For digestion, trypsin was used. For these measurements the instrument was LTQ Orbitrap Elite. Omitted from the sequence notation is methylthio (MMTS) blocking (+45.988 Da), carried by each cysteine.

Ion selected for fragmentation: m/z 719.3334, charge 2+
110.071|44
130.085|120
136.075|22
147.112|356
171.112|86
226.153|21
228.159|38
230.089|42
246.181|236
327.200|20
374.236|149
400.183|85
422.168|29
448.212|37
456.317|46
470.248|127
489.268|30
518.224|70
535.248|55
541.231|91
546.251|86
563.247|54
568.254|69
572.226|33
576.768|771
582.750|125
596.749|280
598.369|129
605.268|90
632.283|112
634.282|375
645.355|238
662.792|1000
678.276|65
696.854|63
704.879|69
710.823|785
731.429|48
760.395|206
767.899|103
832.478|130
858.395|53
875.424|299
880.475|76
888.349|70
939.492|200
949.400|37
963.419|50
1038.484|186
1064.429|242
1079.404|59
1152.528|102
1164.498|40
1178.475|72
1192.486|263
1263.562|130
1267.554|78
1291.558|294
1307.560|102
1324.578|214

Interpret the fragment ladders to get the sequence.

The precursor appears at m/z 719.3334 with charge 2+; its neutral mass is 1436.652 Da.

For the y series, read from the C-terminus and start from water plus a proton (19.018):
y1 147.112: +128.094 = K
y2 246.181: +99.069 = V
y3 374.236: +128.055 = Q
y4 489.268: +115.032 = D
y6 760.395: +271.127 = possibly D + R (order not shown)
y7 875.424: +115.029 = D
y8 1038.484: +163.060 = Y
y9 1152.528: +114.044 = N
y10 1267.554: +115.026 = D
y11 1324.578: +57.024 = G
From the last y ion to the intact peptide (MH+): 113.08 = L/I

b series | from N-terminus | start H+ (1.007):
b2 171.112: +170.105 = possibly A + V, or G + L/I (order not shown)
b4 400.183: +229.071 = possibly D + N (order not shown)
b5 563.247: +163.064 = Y
b6 678.276: +115.029 = D
b8 949.400: +271.124 = possibly D + R (order not shown)
b9 1064.429: +115.029 = D
b10 1192.486: +128.057 = Q
b11 1291.558: +99.072 = V
Step from the final b ion to the whole peptide (MH+ - H2O): 128.09 = K

Sequence with mass gaps: LGDNYD[271.124]DQVK. L stands for leucine or isoleucine, which have the same mass.

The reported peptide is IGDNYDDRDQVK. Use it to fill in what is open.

271.124: DR, 271.128 by calculation
Its calculated mass is 1436.653 Da, and the precursor gives 1436.652.

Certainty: near certain
Ion assignments: y11++ 662.79, parent-NH3++ 710.82, y9++ 576.77, y10++ 634.28, y1 147.11, y7 875.42, b11 1291.56, b10++ 596.75, b10 1192.49, b9 1064.43, y2 246.18, y11 1324.58, y6 760.40, y8 1038.48, y3 374.24, a11 1263.56, y1-NH3 130.09, y9 1152.53, y11-NH3 1307.56, b2 171.11, b4 400.18, y10 1267.55, y9-NH3++ 568.25, b6 678.28, a5 535.25, b5 563.25, y7-NH3 858.40, a10 1164.50, b8 949.40, y4 489.27, Y immonium 136.08